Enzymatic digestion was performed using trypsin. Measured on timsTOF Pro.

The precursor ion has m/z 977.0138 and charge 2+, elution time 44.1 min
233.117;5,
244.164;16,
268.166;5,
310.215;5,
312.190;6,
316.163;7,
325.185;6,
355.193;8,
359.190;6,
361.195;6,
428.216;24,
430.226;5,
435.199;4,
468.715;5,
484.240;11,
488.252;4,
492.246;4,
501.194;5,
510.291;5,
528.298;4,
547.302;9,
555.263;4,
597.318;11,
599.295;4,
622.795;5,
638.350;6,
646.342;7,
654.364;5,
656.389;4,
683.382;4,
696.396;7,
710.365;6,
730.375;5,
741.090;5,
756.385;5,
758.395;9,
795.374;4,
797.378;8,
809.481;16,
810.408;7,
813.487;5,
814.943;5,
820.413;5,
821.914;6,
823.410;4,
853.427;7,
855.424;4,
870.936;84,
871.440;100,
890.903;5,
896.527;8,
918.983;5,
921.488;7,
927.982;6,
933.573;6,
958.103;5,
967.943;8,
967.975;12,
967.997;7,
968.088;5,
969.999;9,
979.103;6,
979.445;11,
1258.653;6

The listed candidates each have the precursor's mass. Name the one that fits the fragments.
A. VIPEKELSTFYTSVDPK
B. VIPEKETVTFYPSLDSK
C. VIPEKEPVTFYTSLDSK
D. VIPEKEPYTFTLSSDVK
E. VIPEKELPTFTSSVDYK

A - VIPEKELSTFYTSVDPK. b and y ions matched to peaks: 9 for A, 5 for B, 3 for C, 3 for D and 4 for E.

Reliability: 99%
Marked peaks:
244.164	y2
359.190	y3
646.342	y6
870.936	y15++
310.215	b3
696.396	b6
809.481	b7
896.527	b8
855.424	b15++
918.983	y16-NH3++
967.997	precursor-H2O++
484.240	internal-PEKE
871.440	y15++ isotope